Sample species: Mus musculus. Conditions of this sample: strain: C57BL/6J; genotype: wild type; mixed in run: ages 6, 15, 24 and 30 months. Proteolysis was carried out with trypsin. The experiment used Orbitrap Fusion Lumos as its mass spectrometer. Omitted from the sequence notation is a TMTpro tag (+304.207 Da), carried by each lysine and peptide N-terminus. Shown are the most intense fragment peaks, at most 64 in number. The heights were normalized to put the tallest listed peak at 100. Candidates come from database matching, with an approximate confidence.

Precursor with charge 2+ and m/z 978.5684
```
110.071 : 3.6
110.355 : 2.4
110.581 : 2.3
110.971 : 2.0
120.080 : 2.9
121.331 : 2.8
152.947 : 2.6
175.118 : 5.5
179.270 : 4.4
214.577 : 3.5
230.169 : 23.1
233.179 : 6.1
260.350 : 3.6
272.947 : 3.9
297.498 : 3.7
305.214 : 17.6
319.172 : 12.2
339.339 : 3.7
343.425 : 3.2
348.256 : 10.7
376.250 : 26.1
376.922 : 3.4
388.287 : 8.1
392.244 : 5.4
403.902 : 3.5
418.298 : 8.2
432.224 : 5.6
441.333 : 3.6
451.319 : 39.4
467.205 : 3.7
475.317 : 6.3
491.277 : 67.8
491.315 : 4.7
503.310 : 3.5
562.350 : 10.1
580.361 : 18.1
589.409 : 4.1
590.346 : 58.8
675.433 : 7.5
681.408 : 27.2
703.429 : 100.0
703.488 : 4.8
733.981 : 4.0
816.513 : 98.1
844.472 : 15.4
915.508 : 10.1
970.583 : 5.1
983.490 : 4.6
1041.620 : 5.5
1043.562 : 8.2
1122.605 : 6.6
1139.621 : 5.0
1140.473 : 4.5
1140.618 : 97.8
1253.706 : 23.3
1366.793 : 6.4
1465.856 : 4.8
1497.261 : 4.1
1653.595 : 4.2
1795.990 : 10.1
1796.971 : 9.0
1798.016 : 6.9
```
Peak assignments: intact tag at 305.214, a1 at 348.256, b1 at 376.250, y1 at 451.319, b2 at 491.277, a3 at 562.350, y2 at 580.361, b3 at 590.346, a4 at 675.433, y3 at 681.408, b4 at 703.429, b5 at 816.513, y4 at 844.472, y5 at 915.508, b7 at 970.583, b8 at 1041.620, y7 at 1043.562, y8-H2O at 1122.605, y8 at 1140.618, y9 at 1253.706, y10 at 1366.793, y11 at 1465.856
Call: ADVILPGAAYTEK, confident
Monoisotopic mass: 1955.1225 Da | Mass error: -0.1 ppm | Bond coverage: 12 of 12 | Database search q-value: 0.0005 | Source protein: NADH-ubiquinone oxidoreductase 75 kDa subunit, mitochondrial (Ndufs1, Q91VD9) | Protein positions: 580-592 | Taxon: Mus musculus | Specificity: one end was not made by the enzyme